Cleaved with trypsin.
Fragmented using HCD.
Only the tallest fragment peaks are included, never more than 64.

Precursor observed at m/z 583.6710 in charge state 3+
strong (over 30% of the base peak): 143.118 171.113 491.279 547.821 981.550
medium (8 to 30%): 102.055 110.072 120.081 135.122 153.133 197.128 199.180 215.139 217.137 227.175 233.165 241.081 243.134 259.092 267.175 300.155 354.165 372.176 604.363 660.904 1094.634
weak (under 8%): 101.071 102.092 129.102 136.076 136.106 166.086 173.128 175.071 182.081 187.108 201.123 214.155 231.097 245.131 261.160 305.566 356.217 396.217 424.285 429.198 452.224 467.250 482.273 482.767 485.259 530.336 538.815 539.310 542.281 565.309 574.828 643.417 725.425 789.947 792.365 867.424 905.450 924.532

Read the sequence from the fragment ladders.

The precursor m/z of 583.6710 at charge 3+ translates to a neutral mass of 1747.991 Da.

y ions: C-terminus first, starting mass water plus a proton (19.018):
y1 153.133: +134.115 = K(+6.02)
y2 267.175: +114.042 = N
y3 396.217: +129.042 = E
y4 530.336: +134.119 = K(+6.02)
y5 643.417: +113.081 = L/I
y? 924.532: +281.115 = unidentified residues
y? 981.550: +57.018 = G
y? 1094.634: +113.084 = L/I
Remaining mass between the last y ion and MH+: 654.36 = unidentified residues

The b series is read from the N-terminus and starts from a proton (1.007):
b2 171.113: +170.106 = possibly A + V, or G + L/I (order not shown)
b3 300.155: +129.042 = E
b4 429.198: +129.043 = E
b5 542.281: +113.083 = L/I

Given the precursor mass, the b ion at 542.281 and the y ion at 1094.634 break bonds that are 113.09 apart: L/I

Sequence with mass gaps: <gap 170.106>EELLLG<gap 281.115>LK(+6)ENK(+6). L = Leu or Ile.

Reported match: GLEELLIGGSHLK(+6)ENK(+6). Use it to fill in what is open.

GL weighs 170.106, for the gap of 170.106.
GSH weighs 281.112, for the gap of 281.115.
The whole peptide comes to 1747.987 Da, against 1747.991 measured.

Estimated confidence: very strong
Peak identities: 102.055 [immonium E]; 110.072 [immonium H]; 135.122 [y1-H2O]; 136.106 [y1-NH3]; 143.118 [a2]; 153.133 [y1]; 171.113 [b2]; 199.180 [internal LL-CO]; 215.139 [internal LE-CO]; 227.175 [internal LL]; 231.097 [internal EE-CO]; 241.081 [internal EE-H2O]; 243.134 [internal LE]; 259.092 [internal EE]; 267.175 [y2]; 300.155 [b3]; 354.165 [internal LEE-H2O]; 356.217 [internal ELL]; 372.176 [internal LEE]; 396.217 [y3]; 429.198 [b4]; 482.273 [y9-H2O++]; 482.767 [y9-NH3++]; 485.259 [internal LEEL]; 491.279 [y9++]; 530.336 [y4]; 538.815 [y10-H2O++]; 539.310 [y10-NH3++]; 542.281 [b5]; 547.821 [y10++]; 604.363 [y11++]; 643.417 [y5]; 660.904 [y12++]; 725.425 [y13++]; 789.947 [y14++]; 924.532 [y8]; 981.550 [y9]; 1094.634 [y10]